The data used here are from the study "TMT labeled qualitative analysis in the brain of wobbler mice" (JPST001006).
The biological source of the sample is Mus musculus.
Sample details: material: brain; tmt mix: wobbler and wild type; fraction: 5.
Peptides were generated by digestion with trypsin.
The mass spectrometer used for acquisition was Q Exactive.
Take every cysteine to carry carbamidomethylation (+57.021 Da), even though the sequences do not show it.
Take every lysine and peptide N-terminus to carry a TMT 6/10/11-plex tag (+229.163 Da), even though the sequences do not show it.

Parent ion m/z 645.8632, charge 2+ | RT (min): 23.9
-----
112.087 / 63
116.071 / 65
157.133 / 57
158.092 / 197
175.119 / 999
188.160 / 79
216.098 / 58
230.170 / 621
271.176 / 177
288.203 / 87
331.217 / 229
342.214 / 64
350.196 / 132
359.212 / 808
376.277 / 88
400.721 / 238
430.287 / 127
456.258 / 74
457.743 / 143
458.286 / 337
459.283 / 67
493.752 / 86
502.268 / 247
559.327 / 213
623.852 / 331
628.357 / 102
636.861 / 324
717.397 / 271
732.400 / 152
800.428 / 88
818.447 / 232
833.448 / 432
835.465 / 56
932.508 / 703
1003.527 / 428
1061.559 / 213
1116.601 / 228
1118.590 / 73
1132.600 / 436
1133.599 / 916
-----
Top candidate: EVTSATNALR - confident
Calculated mass: 1289.7142 Da | Error: -1.8 ppm | Share of listed intensity explained: 68% | Cleavages seen: 7 of 9 | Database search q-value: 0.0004 | From protein: U1 small nuclear ribonucleoprotein A (Snrpa, Q62189) | Taxon: Mus musculus | Order taken from the database: S4-A5, N7-A8
Ions assigned: 175.119 y1, 288.203 y2, 732.400 y7, 833.448 y8, 932.508 y9, 359.212 b1, 458.286 b2, 559.327 b3, 717.397 b5, 818.447 b6, 1003.527 b8, 1116.601 b9, 158.092 y1-NH3, 271.176 y2-NH3, 342.214 y3-NH3, 456.258 y4-NH3, 628.357 b4-H2O, 800.428 b6-H2O, 331.217 a1, 430.287 a2, 636.861 p-H2O++, 216.098 int TN, 112.087 Imm-R-NH3, 230.170 intact tag